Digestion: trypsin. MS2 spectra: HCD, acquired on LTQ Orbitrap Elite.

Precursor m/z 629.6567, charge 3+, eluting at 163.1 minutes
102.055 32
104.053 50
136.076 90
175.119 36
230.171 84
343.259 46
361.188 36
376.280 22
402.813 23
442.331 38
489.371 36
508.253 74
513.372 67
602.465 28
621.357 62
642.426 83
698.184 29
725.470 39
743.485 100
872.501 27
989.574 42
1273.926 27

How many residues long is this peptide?
14 amino acid residues.

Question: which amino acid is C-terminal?
That is arginine (R).

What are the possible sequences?
(tmt)-IVAETMDNYLFGER - 0.99

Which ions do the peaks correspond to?
102.055 is immonium E | 104.053 is immonium M | 136.076 is immonium Y | 175.119 is y1 | 230.171 is tag ion | 343.259 is b1 | 361.188 is y3 | 442.331 is b2 | 508.253 is y4 | 513.372 is b3 | 621.357 is y5 | 642.426 is b4 | 725.470 is b5-H2O | 743.485 is b5